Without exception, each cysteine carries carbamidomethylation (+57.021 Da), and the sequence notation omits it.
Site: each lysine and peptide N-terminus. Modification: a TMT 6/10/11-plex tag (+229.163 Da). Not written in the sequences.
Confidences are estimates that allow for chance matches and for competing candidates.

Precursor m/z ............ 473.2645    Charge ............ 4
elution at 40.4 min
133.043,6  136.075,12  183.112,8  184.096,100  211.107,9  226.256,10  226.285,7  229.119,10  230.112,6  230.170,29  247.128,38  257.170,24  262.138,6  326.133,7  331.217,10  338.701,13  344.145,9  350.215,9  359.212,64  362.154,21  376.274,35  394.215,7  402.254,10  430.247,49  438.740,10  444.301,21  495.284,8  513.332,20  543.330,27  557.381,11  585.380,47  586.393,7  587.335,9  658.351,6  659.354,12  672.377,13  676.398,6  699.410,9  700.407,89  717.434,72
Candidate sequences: {"EAIETQLAEYHK": "almost certain, 99%"}
Mass error: -0.6 ppm
Intensity explained: 39%
Bond coverage: 9 of 11
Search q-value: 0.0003
Source protein: Kinetochore protein NDC80 homolog (NDC80, O14777)
Residues: 406-417
Precursor neutral mass: 1889.029 Da
Order taken from the database: T5-Q6, A8-E9
Fragment annotation: 359.212 is b1, 430.247 is b2, 376.274 is y1, 230.170 is cleaved tag, 543.330 is b3, 257.170 is y2^2+, 513.332 is y2, 338.701 is y3^2+, 672.377 is b4, 136.075 is immonium Y, 402.254 is a2, 331.217 is a1, 438.740 is y5^2+, 495.284 is y6^2+, 394.215 is y4-H2O^2+, 676.398 is y3

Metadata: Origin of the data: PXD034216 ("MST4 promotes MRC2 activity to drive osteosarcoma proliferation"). Derived from Homo sapiens. Experimental condition: strain: SaOS-2; material: osteosarcoma cells; tmt mix: MST4 overexpression and empty vector control, three replicates each. Digestion was done with trypsin. The fragmentation method was HCD, and the measurements were made on Orbitrap Fusion.